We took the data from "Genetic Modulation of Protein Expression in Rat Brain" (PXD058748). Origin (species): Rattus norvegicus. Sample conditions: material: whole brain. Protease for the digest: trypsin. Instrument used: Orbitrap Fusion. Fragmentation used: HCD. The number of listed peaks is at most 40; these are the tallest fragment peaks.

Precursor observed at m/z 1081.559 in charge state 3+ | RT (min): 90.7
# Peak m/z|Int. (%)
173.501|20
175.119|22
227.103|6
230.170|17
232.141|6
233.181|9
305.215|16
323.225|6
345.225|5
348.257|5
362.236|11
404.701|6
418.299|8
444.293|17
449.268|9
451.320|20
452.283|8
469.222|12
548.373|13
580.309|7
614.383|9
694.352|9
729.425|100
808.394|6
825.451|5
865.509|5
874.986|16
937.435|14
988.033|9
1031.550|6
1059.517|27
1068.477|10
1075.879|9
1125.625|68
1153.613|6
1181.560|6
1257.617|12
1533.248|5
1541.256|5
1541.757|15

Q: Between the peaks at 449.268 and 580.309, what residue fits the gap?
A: The spacing of 131.041 matches methionine (M), whose residue mass is 131.040.

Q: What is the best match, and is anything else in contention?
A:
1. (+304.21)-GSMNNEMLSPEVGPVRDPLADGVEVLGR: high

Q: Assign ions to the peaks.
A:
| m/z | ion |
|---|---|
| 175.119 | y1 |
| 227.103 | int(PE) |
| 232.141 | y2 |
| 305.215 | whole tag |
| 345.225 | y3 |
| 362.236 | b1 |
| 444.293 | y4 |
| 449.268 | b2 |
| 580.309 | b3 |
| 694.352 | b4 |
| 729.425 | y7 |
| 808.394 | b5 |
| 825.451 | y16^2 |
| 874.986 | y17^2 |
| 937.435 | b6 |
| 988.033 | y19^2 |
| 1031.550 | y20^2 |
| 1059.517 | b17^2 |
| 1068.477 | b7 |
| 1075.879 | p-17^3 |
| 1125.625 | y11 |
| 1153.613 | y22^2 |
| 1181.560 | b8 |
| 1257.617 | b21^2 |